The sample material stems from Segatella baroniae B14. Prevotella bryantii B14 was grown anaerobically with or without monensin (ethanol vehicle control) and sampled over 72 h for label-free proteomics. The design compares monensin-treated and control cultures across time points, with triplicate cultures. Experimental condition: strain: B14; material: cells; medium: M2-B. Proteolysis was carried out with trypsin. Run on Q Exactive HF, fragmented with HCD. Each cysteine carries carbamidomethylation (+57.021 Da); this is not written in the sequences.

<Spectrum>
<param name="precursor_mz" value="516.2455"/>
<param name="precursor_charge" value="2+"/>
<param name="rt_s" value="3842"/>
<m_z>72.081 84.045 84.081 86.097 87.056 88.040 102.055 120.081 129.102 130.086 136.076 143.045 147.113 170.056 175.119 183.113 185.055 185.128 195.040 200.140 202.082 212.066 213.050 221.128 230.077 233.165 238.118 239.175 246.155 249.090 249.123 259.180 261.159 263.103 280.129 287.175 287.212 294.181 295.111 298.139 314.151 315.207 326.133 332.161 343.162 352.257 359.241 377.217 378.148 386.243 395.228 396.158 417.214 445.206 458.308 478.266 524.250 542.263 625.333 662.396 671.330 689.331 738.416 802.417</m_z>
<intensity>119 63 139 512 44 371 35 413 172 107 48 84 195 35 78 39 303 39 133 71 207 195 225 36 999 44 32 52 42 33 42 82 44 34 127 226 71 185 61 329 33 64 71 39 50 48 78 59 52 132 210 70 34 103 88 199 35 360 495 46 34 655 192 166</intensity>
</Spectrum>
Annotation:
| m/z | ion |
|---|---|
| 147.113 | y1 +K |
| 294.181 | y2 +F |
| 395.228 | y3 +T |
| 542.263 | y4 +M(ox) |
| 689.331 | y5 +F |
| 802.417 | y6 +I |
| 230.077 | b2 +DN |
| 343.162 | b3 +I |
| 129.102 | y1-H2O |
| 130.086 | y1-NH3 |
| 377.217 | y3-H2O |
| 478.266 | y4-CH4SO |
| 524.250 | y4-H2O |
| 625.333 | y5-CH4SO |
| 738.416 | y6-CH4SO |
| 212.066 | b2-H2O |
| 213.050 | b2-NH3 |
| 326.133 | b3-NH3 |
| 88.040 | a1 |
| 202.082 | a2 |
| 221.128 | int TF-CO |
| 233.165 | int IF-CO |
| 249.090 | int M(ox)T |
| 249.123 | int TF |
| 261.159 | int IF |
| 295.111 | int FM(ox) |
| 378.148 | int FM(ox)T-H2O |
| 396.158 | int FM(ox)T |
| 84.081 | imm(K-NH3) |
| 86.097 | imm(L/I) |
| 87.056 | imm(N) |
| 120.081 | imm(F) |
Ranking:
- DNIFM(ox)TFK (0.99)
PTMs: oxidation on M5
Elemental formula: C47H70N10O14S
Theoretical neutral mass: 1030.4794 Da
Mass error: -2.8 ppm
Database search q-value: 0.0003
Source protein: Uncharacterized protein (PBR_1709, D8DV93)
Observed mass: 1030.476 Da